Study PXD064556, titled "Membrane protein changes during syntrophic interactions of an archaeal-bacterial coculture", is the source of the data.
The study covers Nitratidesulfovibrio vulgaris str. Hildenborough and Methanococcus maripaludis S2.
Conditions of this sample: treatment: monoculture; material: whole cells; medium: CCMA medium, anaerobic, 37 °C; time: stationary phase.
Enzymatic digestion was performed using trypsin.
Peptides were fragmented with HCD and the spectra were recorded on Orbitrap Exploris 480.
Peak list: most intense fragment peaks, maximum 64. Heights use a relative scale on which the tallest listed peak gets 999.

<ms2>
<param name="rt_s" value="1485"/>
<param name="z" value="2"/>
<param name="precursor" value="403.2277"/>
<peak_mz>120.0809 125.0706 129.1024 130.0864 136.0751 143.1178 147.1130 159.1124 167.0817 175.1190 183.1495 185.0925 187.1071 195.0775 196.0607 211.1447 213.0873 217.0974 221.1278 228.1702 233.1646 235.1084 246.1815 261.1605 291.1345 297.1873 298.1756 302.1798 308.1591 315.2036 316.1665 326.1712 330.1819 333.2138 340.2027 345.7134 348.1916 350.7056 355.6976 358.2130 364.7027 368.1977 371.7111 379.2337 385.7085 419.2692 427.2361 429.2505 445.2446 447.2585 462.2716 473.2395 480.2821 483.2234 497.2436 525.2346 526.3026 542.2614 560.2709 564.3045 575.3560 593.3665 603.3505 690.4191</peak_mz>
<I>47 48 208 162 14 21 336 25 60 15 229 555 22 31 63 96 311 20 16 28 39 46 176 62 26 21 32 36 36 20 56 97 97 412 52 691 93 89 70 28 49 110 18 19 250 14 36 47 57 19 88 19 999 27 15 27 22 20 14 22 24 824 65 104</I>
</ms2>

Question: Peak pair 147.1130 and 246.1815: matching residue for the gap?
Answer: Peak-to-peak difference 99.0685; matches valine (V), residue mass 99.0684.

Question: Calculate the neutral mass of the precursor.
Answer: 804.441 Da, calculated as (m/z − 1.00728) × 2.

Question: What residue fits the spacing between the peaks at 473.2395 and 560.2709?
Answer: It works out to 87.0314, which fits serine (S) (residue mass 87.0320).

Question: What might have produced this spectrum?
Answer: DPIFSVK
Assignment confidence: almost certain, 99%
Competing matches: none close

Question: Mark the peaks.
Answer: imm F at 120.0809; y1-H2O at 129.1024; y1-NH3 at 130.0864; y1 at 147.1130; internal SV-CO at 159.1124; internal PI-CO at 183.1495; a2 at 185.0925; internal SV at 187.1071; b2-H2O at 195.0775; internal PI at 211.1447; b2 at 213.0873; internal FS-H2O at 217.0974; y2-H2O at 228.1702; internal IF-CO at 233.1646; internal FS at 235.1084; y2 at 246.1815; internal IF at 261.1605; y5²⁺ at 297.1873; a3 at 298.1756; b3-H2O at 308.1591; y3-H2O at 315.2036; b3 at 326.1712; internal IFS-H2O at 330.1819; y3 at 333.2138; y6²⁺ at 345.7134; internal IFS at 348.1916; internal PIF at 358.2130; a4 at 445.2446; internal IFSV at 447.2585; y4-H2O at 462.2716; b4 at 473.2395; y4 at 480.2821; b5-H2O at 542.2614; b5 at 560.2709; y5-H2O at 575.3560; y5 at 593.3665; y6 at 690.4191

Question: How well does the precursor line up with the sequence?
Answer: Calculated m/z 403.2264 implies an error of +3.3 ppm.

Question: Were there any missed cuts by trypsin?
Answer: None present.